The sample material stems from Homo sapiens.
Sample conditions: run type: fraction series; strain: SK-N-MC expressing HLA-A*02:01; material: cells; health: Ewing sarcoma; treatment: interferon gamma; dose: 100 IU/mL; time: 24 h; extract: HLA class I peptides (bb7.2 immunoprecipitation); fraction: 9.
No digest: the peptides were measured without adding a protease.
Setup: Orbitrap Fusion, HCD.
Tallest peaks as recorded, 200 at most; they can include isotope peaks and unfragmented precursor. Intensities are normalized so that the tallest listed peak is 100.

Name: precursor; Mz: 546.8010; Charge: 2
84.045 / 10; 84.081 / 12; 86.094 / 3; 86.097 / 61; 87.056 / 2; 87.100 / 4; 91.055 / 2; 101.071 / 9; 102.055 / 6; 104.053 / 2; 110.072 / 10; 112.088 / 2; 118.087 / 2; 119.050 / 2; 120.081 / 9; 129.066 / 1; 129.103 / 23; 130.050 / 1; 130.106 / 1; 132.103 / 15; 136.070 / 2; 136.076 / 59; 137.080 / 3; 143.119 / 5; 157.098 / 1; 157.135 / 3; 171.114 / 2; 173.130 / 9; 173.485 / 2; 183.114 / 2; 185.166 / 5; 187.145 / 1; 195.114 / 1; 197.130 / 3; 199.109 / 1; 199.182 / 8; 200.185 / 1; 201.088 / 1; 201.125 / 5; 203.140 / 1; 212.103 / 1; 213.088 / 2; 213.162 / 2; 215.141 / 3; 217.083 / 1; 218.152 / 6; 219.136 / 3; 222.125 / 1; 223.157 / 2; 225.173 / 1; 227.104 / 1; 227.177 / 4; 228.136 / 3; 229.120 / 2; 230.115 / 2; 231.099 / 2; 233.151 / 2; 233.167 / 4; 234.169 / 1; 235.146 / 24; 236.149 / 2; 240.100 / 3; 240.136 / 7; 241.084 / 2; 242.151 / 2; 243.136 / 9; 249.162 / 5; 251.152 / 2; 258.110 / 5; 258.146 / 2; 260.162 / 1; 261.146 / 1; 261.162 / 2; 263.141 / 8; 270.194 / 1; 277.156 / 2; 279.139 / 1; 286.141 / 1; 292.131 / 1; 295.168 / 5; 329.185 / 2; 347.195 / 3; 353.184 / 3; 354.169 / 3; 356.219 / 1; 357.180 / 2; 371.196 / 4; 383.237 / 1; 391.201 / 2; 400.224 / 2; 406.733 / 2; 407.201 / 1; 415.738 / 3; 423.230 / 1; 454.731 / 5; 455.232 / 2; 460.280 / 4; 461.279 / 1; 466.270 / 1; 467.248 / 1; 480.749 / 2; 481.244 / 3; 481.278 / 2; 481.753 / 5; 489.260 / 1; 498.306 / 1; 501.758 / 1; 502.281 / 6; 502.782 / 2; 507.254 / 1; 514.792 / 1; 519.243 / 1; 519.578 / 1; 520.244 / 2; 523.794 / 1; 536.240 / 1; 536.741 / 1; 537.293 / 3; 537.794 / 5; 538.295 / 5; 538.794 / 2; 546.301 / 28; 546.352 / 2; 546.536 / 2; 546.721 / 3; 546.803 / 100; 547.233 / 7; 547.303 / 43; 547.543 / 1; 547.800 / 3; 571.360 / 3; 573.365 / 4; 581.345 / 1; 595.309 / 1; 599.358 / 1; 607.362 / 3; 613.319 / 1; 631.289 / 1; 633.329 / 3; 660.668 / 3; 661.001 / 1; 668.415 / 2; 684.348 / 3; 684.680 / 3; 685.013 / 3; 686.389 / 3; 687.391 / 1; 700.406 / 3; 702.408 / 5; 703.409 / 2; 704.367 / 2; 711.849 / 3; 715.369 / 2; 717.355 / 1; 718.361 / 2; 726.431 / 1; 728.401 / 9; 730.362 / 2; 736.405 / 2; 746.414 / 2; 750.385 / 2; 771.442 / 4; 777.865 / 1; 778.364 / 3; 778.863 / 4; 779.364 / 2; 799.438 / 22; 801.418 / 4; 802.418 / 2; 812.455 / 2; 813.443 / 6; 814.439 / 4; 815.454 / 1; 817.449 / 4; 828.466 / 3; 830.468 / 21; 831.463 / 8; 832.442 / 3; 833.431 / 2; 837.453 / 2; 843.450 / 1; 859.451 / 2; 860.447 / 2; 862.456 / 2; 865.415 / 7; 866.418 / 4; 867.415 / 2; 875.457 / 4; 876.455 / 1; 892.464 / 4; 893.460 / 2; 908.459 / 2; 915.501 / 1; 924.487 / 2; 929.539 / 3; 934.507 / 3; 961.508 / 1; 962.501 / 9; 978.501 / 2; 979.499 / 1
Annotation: 218.152 [y2 +KA] | 347.195 [y3 +E] | 460.280 [y4 +L] | 573.365 [y5 +L] | 702.408 [y6 +E] | 830.468 [y7 +Q] | 415.738 [y7^2] | 929.539 [y8 +V] | 263.141 [b2 +YV] | 391.201 [b3 +Q] | 520.244 [b4 +E] | 633.329 [b5 +L] | 746.414 [b6 +L] | 875.457 [b7 +E] | 502.281 [b8^2 +K] | 201.125 [y2-NH3] | 329.185 [y3-H2O] | 812.455 [y7-H2O] | 813.443 [y7-NH3] | 406.733 [y7-H2O^2] | 728.401 [b6-H2O] | 235.146 [a2] | 537.794 [precursor-H2O^2] | 546.803 [precursor^2] | 199.182 [LL-CO internal] | 215.141 [EL-CO internal] | 227.177 [LL internal] | 228.136 [VQ internal] | 230.115 [QE-CO internal] | 240.100 [QE-H2O internal] | 240.136 [EK-H2O internal] | 243.136 [EL internal] | 258.110 [QE internal] | 258.146 [EK internal] | 353.184 [QEL-H2O internal] | 356.219 [ELL internal] | 357.180 [VQE internal] | 371.196 [QEL internal] | 84.045 [immonium E-H2O] | 84.081 [immonium K-NH3] | 86.097 [immonium L/I] | 101.071 [immonium Q] | 102.055 [immonium E] | 136.076 [immonium Y] | 87.100 [immonium L/I+i] | 137.080 [immonium Y+i] | 200.185 [LL-CO internal+i] | 236.149 [a2+i] | 461.279 [y4+i] | 502.782 [b8^2+i] | 538.295 [precursor-H2O^2+i] | 538.794 [precursor-H2O^2+2i] | 547.303 [precursor^2+i] | 547.800 [precursor^2+2i] | 703.409 [y6+i] | 831.463 [y7+i] | 876.455 [b7+i]
Leading candidate: YVQELLEKA
Posterior probability: 99%
Theoretical neutral mass: 1091.5863 Da
Mass error: +1.1 ppm
Source protein: Pyridoxal phosphate homeostasis protein (PLPBP, O94903)
Location: 69-77
Taxon: Homo sapiens
Neutral mass: 1091.587 Da
Order not fixed by the main ion series: none
Looks chimeric with: RIVETEAYL, 2+, precursor 547.30. Ions: 132.103 [y1] | 270.194 [b2] | 295.168 [y2] | 498.306 [b4] | 599.358 [b5] | 799.438 [b7] | 962.501 [b8]